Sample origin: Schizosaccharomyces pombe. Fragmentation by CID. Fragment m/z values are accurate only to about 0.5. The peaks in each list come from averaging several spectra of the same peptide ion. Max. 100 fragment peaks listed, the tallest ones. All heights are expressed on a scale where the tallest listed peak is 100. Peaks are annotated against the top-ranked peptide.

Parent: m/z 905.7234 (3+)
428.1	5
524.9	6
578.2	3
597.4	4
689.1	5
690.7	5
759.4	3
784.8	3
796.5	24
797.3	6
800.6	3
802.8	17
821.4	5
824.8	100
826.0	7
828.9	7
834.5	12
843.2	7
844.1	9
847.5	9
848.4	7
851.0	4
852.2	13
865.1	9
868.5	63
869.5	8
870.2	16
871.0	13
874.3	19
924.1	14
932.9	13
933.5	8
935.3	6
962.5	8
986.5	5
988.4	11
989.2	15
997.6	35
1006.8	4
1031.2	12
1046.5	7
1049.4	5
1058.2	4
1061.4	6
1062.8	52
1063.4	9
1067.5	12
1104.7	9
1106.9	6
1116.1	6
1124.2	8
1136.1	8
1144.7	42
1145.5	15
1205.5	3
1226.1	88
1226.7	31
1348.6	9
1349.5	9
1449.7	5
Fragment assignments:
- b(3), 428.1
- y(14)^2, 796.5
- y(15)^2, 824.8
- y(16)^2, 868.5
- y(17)-H2O^2, 924.1
- y(17)^2, 932.9
- b(7)-H2O, 962.5
- y(18)-H2O^2, 988.4
- y(18)^2, 997.6
- b(8)-H2O, 1049.4
- y(19)^2, 1062.8
- b(8), 1067.5
- b(9), 1124.2
- y(20)^2, 1144.7
- y(21)^2, 1226.1
Potential peptides:
#1 TYYYMEESGPSNVFLYDHAEGDK (confidence 90%)
Chemical formula: C122H167N27O42S; Theoretical neutral mass: 2714.1483 Da; Bonds covered: 8 of 22; Protein's organism: Schizosaccharomyces pombe